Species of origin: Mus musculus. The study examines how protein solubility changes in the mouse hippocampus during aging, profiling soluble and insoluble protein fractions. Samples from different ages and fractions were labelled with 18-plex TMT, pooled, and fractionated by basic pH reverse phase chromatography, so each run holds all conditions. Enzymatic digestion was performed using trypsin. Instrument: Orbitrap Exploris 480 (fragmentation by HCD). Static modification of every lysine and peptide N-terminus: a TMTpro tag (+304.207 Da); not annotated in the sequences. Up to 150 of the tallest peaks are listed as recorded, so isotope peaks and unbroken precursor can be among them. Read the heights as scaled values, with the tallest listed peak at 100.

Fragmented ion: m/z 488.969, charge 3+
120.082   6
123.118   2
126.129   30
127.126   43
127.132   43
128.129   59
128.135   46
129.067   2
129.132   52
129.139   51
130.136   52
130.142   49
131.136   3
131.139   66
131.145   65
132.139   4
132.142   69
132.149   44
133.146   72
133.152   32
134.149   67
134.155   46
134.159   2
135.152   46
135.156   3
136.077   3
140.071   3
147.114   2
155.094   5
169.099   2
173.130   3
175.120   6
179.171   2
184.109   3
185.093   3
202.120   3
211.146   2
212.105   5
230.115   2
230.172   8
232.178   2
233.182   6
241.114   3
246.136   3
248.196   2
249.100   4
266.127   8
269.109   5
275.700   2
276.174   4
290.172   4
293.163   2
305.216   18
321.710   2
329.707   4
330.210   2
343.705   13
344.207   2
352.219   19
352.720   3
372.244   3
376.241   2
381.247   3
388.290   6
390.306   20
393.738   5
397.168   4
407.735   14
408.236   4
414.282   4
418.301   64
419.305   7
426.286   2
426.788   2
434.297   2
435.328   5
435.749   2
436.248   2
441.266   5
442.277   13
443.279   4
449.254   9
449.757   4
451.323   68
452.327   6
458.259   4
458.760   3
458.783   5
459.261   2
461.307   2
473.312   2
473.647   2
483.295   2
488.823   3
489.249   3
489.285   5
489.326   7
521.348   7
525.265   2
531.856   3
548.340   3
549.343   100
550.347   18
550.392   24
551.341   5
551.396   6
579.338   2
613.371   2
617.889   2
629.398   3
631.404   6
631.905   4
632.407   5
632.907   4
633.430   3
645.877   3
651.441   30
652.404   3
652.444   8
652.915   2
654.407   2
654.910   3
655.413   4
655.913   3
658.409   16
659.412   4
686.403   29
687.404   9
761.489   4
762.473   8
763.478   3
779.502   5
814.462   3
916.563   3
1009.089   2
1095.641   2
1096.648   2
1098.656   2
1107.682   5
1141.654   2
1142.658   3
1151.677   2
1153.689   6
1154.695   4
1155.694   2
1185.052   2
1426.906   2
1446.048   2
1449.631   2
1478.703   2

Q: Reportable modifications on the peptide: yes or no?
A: No, none to report.

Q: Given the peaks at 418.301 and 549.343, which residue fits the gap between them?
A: Observed difference: 131.042. Matching residue: methionine (M). Residue mass: 131.040.

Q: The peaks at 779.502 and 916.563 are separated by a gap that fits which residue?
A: With a residue mass of 137.059, histidine (H) matches the gap of 137.061.

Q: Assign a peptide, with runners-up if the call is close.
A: IMHQTVK (99%)

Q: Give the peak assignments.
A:
b2 549.343
reporter 133.146
reporter 132.142
y1 451.323
reporter 134.149
reporter 131.139
reporter 131.145
b1 418.301
reporter 128.129
reporter 129.132
reporter 130.136
reporter 129.139
reporter 130.142
reporter 128.135
reporter 135.152
reporter 134.155
reporter 132.149
reporter 127.126
reporter 127.132
reporter 133.152
y3 651.441
reporter 126.129
b3 686.403
y2 550.392
a1 390.306
b2 isotope 550.347
whole tag 305.216
a3 658.409
b4^2+ 407.735
b3^2+ 343.705
b3 isotope 687.404
b5-H2O^2+ 449.254
y3 isotope 652.444
HQ internal 266.127
y4-NH3 762.473
b1 isotope 419.305
a2 521.348
y2 isotope 551.396
y1 isotope 452.327
MH internal 269.109
y4 779.502
QT-H2O internal 212.105
y5^2+ 458.783
MHQ internal 397.168
y4-H2O 761.489
b5^2+ 458.259
a3 isotope 659.412
b4^2+ isotope 408.236
b5-H2O^2+ isotope 449.757
reporter 132.139
reporter 131.136
y3-H2O 633.430
b4 814.462
y4-NH3 isotope 763.478
QT-CO internal 202.120
reporter 135.156
y5 916.563
y4-H2O^2+ 381.247
b5^2+ isotope 458.760
MH-CO internal 241.114
prec-NH3^3+ 483.295
b3^2+ isotope 344.207
y1-NH3 434.297
QT internal 230.115
reporter 134.159
y2^2+ 275.700
b5^2+ 2nd isotope 459.261

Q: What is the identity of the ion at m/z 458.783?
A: It is y5^2+ at m/z 458.783: the last 5 residues (HQTVK), charge 2+.

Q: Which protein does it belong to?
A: Hexokinase-1 (Hk1, P17710), residues 930 to 936.

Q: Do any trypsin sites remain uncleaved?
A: None were missed.